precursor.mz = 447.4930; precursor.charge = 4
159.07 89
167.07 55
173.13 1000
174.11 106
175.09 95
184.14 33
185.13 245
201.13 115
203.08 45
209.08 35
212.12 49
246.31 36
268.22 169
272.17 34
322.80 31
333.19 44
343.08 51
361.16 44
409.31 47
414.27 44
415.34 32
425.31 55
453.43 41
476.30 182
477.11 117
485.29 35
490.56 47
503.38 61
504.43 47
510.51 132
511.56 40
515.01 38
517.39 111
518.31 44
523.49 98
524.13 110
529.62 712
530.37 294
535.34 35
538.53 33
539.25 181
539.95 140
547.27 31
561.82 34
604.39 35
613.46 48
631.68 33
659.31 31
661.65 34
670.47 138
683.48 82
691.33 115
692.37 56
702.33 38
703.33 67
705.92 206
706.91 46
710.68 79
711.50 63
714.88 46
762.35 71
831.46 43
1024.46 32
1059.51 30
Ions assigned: 185.13 y1 | 535.34 y4 | 268.22 y4 2+ | 425.31 y8 2+ | 539.25 y10 2+ | 714.88 y13 2+ | 529.62 y15 3+ | 201.13 b2 | 517.39 y4-H2O | 530.37 y10-H2O 2+ | 670.47 y12-H2O 2+ | 705.92 y13-H2O 2+ | 173.13 a2
Possible sequences:
- SIGTANR(+10)PMGAGEALR(+10)R(+10): firm
Mods: a heavy SILAC label on R7, a heavy SILAC label on R16 and a heavy SILAC label on R17
Molecular formula: C53[13C]18H125N15[15N]12O23S
Error: +1.0 ppm
Bonds covered: 6 of 16
Source protein: Interleukin enhancer-binding factor 3 (ILF3, Q12906)
Position in protein: 258-274
Organism: Homo sapiens
Neutral mass: 1785.943 Da
Stretches of unproven order: S1-I2, G3-T4, A5-R7, P8-M9, G10-E13, A14-R16

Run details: The sample analysed here came from Homo sapiens. The instrument was Orbitrap Fusion. Fragment m/z values are accurate only to about 0.5.